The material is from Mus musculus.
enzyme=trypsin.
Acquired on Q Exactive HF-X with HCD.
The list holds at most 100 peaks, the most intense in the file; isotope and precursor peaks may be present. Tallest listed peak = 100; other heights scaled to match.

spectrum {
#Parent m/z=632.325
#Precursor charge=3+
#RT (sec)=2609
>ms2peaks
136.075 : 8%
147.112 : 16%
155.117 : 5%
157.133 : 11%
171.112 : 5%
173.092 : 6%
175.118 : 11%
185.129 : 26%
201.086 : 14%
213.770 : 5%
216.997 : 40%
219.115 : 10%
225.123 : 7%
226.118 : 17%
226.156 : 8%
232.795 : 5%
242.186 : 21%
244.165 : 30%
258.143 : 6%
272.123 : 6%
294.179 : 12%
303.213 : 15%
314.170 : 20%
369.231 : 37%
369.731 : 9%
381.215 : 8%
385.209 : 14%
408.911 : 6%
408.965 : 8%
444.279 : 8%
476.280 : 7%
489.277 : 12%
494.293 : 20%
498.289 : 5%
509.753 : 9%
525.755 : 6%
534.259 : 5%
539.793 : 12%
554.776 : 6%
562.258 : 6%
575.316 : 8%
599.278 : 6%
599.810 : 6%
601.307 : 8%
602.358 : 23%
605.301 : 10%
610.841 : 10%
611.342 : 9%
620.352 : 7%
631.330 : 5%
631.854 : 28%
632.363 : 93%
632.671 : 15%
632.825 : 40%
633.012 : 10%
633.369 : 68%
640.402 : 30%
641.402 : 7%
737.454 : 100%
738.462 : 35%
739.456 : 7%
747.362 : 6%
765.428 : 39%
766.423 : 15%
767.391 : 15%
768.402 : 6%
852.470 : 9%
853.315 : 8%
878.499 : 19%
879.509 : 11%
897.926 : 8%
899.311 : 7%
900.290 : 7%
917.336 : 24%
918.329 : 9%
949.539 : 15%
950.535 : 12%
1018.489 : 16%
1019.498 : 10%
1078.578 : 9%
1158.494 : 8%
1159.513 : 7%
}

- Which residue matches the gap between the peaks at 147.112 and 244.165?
  The difference is 97.053, which corresponds to proline (P), residue mass 97.053.

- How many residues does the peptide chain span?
  Residues: 17.

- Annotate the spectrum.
  147.112,y1 +K
244.165,y2 +P
444.279,y4 +SL
640.402,y6 +PV
737.454,y7 +P
369.231,y7^2+
852.470,y8 +D
242.186,b2 +LK
767.391,b7
1158.494,b10 +M[+15.9949]ED
226.156,y2-18
294.179,int. PPV
494.293,int. PPVSL
369.731,y7^2+ isotope
641.402,y6 isotope
738.462,y7 isotope

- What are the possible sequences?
  - LKPQENGM[+15.9949]EDPPVSLPK (0.99)
Probably mixed in: LAEALYIADRK [z=2] - b2 185.129, y2 303.213, b3 314.170, b4 385.209, y4 489.277, b5 498.289, y5 602.358, y6 765.428, y8 949.539, y9 1078.578